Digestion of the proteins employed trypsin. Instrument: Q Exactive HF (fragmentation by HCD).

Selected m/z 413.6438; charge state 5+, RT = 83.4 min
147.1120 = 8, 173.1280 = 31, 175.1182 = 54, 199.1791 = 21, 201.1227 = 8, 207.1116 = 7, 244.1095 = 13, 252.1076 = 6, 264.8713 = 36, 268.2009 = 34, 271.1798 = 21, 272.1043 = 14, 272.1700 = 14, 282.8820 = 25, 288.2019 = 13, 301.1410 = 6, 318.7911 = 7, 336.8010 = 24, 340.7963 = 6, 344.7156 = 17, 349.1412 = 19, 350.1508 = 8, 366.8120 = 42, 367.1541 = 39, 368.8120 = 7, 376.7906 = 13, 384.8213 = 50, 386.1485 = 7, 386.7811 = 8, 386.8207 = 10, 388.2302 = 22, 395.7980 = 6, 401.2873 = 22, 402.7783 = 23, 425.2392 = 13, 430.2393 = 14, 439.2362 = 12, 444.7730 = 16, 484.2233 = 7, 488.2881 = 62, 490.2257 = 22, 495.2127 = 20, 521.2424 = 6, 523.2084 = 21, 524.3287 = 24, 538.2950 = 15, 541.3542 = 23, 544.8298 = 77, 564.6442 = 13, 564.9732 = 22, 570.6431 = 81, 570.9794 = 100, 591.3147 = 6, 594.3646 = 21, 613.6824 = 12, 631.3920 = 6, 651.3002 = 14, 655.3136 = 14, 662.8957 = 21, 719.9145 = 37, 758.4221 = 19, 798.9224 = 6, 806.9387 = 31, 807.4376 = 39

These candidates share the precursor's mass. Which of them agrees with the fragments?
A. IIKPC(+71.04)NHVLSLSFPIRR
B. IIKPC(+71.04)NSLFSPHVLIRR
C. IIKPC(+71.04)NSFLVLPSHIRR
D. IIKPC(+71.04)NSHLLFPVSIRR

A

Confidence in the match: high
Fragment assignments:
- 175.1182: y1
- 541.3542: y4
- 271.1798: y4++
- 344.7156: y5++
- 388.2302: y6++
- 444.7730: y7++
- 488.2881: y8++
- 544.8298: y9++
- 594.3646: y10++
- 662.8957: y11++
- 719.9145: y12++
- 806.9387: y13++
- 538.2950: y13+++
- 570.6431: y14+++
- 439.2362: b7++
- 524.3287: y4-NH3
- 758.4221: y6-NH3
- 199.1791: a2
- 173.1280: LS-CO internal
- 201.1227: LS internal
- 244.1095: PC(+71.04)-CO internal
- 252.1076: NH internal
- 272.1043: PC(+71.04) internal
- 386.1485: PC(+71.04)N internal
- 523.2084: PC(+71.04)NH internal
- 570.9794: y14+++ isotope
- 807.4376: y13++ isotope